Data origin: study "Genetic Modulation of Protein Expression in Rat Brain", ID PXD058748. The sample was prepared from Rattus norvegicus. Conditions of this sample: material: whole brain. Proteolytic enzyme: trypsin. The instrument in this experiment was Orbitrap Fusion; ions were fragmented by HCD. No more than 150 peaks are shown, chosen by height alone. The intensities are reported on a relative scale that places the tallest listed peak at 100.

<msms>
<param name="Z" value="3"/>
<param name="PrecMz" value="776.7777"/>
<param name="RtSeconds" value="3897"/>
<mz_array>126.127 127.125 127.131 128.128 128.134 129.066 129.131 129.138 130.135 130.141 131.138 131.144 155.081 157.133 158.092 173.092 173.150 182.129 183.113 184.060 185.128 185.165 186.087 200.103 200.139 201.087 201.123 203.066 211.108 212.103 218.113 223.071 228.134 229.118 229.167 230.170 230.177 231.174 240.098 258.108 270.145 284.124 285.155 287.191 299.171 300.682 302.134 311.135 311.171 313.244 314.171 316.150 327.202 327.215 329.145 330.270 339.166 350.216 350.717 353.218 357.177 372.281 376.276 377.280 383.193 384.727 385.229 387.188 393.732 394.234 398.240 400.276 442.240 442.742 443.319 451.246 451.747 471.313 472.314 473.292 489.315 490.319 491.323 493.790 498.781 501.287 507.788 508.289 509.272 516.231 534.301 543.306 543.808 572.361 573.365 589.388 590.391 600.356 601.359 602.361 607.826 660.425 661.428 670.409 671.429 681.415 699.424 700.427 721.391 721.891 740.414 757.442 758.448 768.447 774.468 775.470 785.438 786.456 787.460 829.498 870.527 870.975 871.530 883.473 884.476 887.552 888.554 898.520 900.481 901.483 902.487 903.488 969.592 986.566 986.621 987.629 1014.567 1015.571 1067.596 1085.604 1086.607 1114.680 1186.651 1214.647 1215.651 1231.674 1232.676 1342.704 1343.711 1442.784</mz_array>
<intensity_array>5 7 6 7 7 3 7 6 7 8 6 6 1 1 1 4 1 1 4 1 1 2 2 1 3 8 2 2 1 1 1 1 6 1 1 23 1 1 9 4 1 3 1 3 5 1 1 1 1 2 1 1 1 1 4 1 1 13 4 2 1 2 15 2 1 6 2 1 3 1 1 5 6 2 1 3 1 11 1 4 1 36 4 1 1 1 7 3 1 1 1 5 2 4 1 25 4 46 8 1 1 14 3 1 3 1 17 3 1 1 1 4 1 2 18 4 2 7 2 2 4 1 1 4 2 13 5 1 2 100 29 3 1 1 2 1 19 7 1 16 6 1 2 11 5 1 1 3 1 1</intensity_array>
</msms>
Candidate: (tmt)-GLAEVSDIAEQVLNAVNK(tmt) (near certain, 99%)
Chemical formula: C96[13C]8H176N24[15N]2O33
Mass error: +0.5 ppm
Protein match: Retinoid-inducible serine carboxypeptidase (Scpep1, Q920A6)
Protein's organism: Rattus norvegicus
Ions assigned: 901.48 [b7], 600.36 [b4], 490.32 [y2], 902.49 [b7+i], 589.39 [y3], 230.17 [tag ion], 1014.57 [b8], 774.47 [y5], 699.42 [b5], 1085.60 [b9], 376.28 [y1], 660.43 [y4], 887.55 [y6], 1214.65 [b10], 471.31 [b3], 240.10 [int EQ-H2O], 130.14 [reporter ion], 201.09 [int AE], 601.36 [b4+i], 128.13 [reporter ion], 130.14 [reporter ion], 128.13 [reporter ion], 786.46 [b6], 1015.57 [b8+i], 127.13 [reporter ion], 129.13 [reporter ion], 127.13 [reporter ion], 131.14 [reporter ion], 1086.61 [b9+i], 228.13 [int QV], 131.14 [reporter ion], 129.14 [reporter ion], 400.28 [b2], 126.13 [reporter ion], 888.55 [y6+i], 1215.65 [b10+i], 299.17 [int LNA], 173.09 [int AE-CO], 572.36 [y3-NH3], 757.44 [y5-NH3], 473.29 [y2-NH3], 883.47 [b7-H2O], 491.32 [y2+i], 329.15 [int AEQ], 590.39 [y3+i], 258.11 [int EQ], 775.47 [y5+i], 870.53 [y6-NH3], 700.43 [b5+i], 671.43 [a5], 200.14 [int QV-CO], 1342.70 [b11], 284.12 [int VSD-H2O], 287.19 [b1], 661.43 [y4+i], 903.49 [b7+2i], 201.12 [int EV-CO], 986.62 [y7], 372.28 [a2], 186.09 [int NA], 768.45 [b6-H2O], 203.07 [int SD], 787.46 [b6+i], 377.28 [y1+i], 884.48 [b7-H2O+i], 1186.65 [a10], 1343.71 [b11+i], 472.31 [b3+i], 311.14 [int AEQ-H2O], 339.17 [int EQV-H2O], 314.17 [int LAE], 398.24 [int VLNA], 758.45 [y5-NH3+i], 231.17 [tag ion+i], 1114.68 [y8], 211.11 [int EV-H2O], 285.16 [int NAV], 302.13 [int VSD], 357.18 [int EQV], 387.19 [int AEVS], 443.32 [a3], 157.13 [int LA-CO], 871.53 [y6-NH3+i], 316.15 [int EVS], 158.09 [int NA-CO], 969.59 [y7-NH3], 602.36 [b4+2i], 327.20 [int VLN], 987.63 [y7+i], 185.13 [int LA], 573.37 [y3-NH3+i], 681.42 [b5-H2O], 229.12 [int EV], 1067.60 [b9-H2O]